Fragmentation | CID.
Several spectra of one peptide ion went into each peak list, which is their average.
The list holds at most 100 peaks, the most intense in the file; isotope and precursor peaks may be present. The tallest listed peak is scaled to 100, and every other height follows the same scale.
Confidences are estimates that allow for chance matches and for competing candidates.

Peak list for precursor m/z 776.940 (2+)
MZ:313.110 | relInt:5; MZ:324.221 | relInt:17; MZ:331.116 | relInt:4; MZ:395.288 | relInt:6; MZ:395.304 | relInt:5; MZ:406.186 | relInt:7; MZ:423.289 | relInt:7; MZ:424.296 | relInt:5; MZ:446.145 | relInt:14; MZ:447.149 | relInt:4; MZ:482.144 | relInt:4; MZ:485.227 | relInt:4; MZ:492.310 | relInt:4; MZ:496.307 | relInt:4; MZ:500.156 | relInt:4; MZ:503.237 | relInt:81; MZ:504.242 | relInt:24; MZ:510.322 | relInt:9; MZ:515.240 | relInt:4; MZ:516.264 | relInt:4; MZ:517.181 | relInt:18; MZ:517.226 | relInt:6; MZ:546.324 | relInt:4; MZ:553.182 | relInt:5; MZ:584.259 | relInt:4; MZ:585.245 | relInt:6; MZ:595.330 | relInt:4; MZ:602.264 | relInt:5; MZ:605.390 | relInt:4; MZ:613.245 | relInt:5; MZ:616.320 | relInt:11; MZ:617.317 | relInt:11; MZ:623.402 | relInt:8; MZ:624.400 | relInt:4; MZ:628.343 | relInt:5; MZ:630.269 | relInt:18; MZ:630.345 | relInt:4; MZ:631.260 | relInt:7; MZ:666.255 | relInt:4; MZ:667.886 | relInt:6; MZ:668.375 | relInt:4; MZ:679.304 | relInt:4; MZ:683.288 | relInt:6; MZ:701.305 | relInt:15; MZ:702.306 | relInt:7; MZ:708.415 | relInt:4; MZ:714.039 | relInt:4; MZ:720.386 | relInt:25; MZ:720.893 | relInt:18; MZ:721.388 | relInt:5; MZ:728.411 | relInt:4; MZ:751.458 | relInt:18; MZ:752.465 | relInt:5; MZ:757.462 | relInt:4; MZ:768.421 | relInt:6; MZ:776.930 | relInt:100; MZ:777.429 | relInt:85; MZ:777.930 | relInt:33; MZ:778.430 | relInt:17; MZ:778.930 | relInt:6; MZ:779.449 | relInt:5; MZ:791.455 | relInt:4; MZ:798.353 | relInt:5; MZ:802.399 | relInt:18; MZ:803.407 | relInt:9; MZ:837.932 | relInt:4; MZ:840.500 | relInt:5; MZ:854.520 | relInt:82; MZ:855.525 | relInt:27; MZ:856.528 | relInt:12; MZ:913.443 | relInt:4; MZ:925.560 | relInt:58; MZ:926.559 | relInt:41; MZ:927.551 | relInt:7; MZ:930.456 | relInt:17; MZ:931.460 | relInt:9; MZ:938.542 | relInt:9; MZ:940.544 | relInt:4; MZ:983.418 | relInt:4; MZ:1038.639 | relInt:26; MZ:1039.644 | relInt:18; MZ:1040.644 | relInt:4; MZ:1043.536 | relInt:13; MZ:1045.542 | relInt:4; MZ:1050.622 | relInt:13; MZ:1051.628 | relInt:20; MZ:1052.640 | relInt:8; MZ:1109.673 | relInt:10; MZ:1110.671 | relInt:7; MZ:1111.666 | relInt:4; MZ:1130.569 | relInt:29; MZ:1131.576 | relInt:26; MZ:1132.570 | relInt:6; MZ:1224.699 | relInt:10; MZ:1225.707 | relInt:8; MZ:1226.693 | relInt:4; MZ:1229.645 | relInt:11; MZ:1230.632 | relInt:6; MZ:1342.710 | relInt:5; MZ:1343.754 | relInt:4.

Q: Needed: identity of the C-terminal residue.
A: Residue: lysine (K).

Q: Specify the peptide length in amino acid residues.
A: The peptide has 14 residues.

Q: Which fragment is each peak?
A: 406.186 -> y4, 503.237 -> y5 +P, 616.320 -> y6 +I, 802.399 -> y7 +W, 930.456 -> y8 +Q, 1043.536 -> y9 +L, 1130.569 -> y10 +S, 1229.645 -> y11 +V, 1342.710 -> y12 +I, 720.386 -> y13 2+ +P, 324.221 -> b3 +LPI, 423.289 -> b4 +V, 510.322 -> b5 +S, 623.402 -> b6 +L, 751.458 -> b7 +Q, 1050.622 -> b9 +WI, 485.227 -> y5-H2O, 913.443 -> y8-NH3, 492.310 -> b5-H2O, 605.390 -> b6-H2O, 768.421 -> precursor-NH3 2+, 776.930 -> precursor 2+, 424.296 -> b4 M+1, 504.242 -> y5 M+1, 624.400 -> b6 M+1, 720.893 -> y13 2+ M+1, 721.388 -> y13 2+ M+2, 752.465 -> b7 M+1, 777.429 -> precursor 2+ M+1, 777.930 -> precursor 2+ M+2, 778.430 -> precursor 2+ M+3, 803.407 -> y7 M+1, 931.460 -> y8 M+1, 1131.576 -> y10 M+1, 1132.570 -> y10 M+2, 1230.632 -> y11 M+1

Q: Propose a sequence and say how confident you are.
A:
#1 LPIVSLQWIPSDGK - 99%

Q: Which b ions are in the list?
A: b3, b4, b5, b6, b7 and b9.

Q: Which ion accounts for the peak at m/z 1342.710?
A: The identity of the m/z 1342.710 peak is y12: the last 12 residues (IVSLQWIPSDGK), charge 1+.

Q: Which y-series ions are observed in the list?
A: y4, y5, y6, y7, y8, y9, y10, y11, y12 and y13.